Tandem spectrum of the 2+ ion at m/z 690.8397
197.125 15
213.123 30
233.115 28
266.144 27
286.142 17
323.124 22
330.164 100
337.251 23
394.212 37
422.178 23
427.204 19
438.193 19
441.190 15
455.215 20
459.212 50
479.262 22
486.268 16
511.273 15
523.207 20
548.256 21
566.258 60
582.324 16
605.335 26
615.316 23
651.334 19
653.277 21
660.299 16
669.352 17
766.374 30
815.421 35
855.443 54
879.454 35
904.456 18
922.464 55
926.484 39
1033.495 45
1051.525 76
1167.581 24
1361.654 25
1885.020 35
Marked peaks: 233.12: y2, 330.16: y3, 459.21: y4, 615.32: y6, 815.42: y8, 438.19: b5, 566.26: b6, 653.28: b7, 766.37: b8, 922.46: b10, 1051.53: b11, 441.19: y4-H2O, 548.26: b6-H2O, 904.46: b10-H2O, 1033.50: b11-H2O, 197.13: PV internal, 286.14: GVE internal, 394.21: PPAQ internal
Top hit: DGPPAQSLGVEPVD
ID confidence: very high
PTMs: none; Chemical formula: C59H93N15O23; Calculated monoisotopic mass: 1379.6569 Da; Cleavages seen: 7 of 13; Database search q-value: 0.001; Precursor neutral mass: 1379.665 Da; Residues whose order the peaks leave open: D1-A5, G9-V10, V13-D14

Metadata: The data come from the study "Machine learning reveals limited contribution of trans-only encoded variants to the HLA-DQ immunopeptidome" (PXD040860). Sampled organism(s): Homo sapiens. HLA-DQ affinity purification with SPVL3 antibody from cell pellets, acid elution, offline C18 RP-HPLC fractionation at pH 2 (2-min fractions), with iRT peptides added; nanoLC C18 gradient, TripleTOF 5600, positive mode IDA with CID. Conditions of this sample: run type: fraction series; strain: IHW09093; material: HLA-homozygous B lymphoblastoid cells; medium: RPMI with 15% fetal bovine serum and sodium pyruvate; extract: HLA-DQ-bound peptides (SPVL3 antibody affinity eluate); fraction: RP-HPLC fraction 19. Digestion: none; peptides measured without protease treatment. Data acquired on TripleTOF 5600.